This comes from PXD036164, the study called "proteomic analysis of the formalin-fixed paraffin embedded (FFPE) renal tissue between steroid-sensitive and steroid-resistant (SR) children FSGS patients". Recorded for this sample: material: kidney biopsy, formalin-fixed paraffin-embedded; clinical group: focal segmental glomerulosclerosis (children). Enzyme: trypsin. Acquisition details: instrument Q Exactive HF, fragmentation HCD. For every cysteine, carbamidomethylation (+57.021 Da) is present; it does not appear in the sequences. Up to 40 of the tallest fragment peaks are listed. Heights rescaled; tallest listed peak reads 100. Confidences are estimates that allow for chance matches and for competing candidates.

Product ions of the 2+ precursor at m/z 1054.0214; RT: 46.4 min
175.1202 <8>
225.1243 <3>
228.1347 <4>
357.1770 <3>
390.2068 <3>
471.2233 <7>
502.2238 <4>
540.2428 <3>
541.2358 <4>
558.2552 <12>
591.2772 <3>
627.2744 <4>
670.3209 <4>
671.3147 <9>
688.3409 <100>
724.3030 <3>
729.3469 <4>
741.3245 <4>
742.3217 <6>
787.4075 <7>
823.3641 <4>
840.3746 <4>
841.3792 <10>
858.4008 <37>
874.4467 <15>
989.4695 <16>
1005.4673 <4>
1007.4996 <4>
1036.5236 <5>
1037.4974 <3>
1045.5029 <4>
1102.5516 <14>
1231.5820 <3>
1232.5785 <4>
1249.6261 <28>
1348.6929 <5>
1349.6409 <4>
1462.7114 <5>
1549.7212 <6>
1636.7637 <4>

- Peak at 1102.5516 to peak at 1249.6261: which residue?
  Gap 147.0745: phenylalanine (F), residue mass 147.0684.

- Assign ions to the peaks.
  175.12 y1 | 390.21 y3 | 688.34 y6 | 787.41 y7 | 874.45 y8 | 989.47 y9 | 1102.55 y10 | 1249.63 y11 | 1348.69 y12 | 357.18 b3 | 471.22 b4 | 558.26 b5 | 858.40 b8 | 1005.47 b9 | 670.32 y6-18 | 671.31 y6-17 | 1232.58 y11-17 | 225.12 b2-18 | 540.24 b5-18 | 541.24 b5-17 | 627.27 b6-18 | 741.32 b7-18 | 841.38 b8-17 | 1045.50 prec-17^2+ | 228.13 internal LN

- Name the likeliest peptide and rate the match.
  - [Acetyl]-SLNNSSNVFLDSVPSNTNR (confidence 99%)